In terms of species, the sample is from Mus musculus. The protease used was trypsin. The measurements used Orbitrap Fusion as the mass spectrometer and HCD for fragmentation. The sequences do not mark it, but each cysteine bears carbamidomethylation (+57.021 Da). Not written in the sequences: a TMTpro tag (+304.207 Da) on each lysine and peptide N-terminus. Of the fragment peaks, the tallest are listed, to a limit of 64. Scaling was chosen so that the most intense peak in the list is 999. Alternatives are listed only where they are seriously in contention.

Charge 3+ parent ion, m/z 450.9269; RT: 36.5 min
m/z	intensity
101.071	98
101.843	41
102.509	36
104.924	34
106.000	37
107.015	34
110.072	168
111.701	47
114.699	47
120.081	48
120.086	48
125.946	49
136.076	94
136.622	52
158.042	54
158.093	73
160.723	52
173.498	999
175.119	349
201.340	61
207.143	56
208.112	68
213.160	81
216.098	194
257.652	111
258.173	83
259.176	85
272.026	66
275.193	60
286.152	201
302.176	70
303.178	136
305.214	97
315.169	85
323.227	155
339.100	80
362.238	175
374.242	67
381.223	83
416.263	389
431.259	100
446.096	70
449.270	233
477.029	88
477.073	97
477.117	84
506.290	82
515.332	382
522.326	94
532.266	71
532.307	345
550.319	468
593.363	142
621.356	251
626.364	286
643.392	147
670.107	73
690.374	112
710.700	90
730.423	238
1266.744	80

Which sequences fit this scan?
GSTASQVLQR
P(correct): 0.99

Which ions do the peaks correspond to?
101.071  immonium Q
158.093  y(1)-NH3
175.119  y(1)
213.160  int(VL)
216.098  int(SQ)
258.173  y(4)²⁺
286.152  y(2)-NH3
303.178  y(2)
305.214  whole tag
315.169  int(SQV)
362.238  b(1)
416.263  y(3)
431.259  b(2)-H2O
449.270  b(2)
515.332  y(4)
522.326  a(3)
532.307  b(3)-H2O
550.319  b(3)
593.363  a(4)
621.356  b(4)
626.364  y(5)-NH3
643.392  y(5)
690.374  b(5)-H2O
730.423  y(6)

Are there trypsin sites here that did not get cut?
No missed cleavages.

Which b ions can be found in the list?
b1, b2, b3 and b4.

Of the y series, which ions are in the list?
y1, y2, y3, y4, y5 and y6.

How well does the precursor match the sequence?
Error +0.1 ppm vs. calculated m/z 450.9269.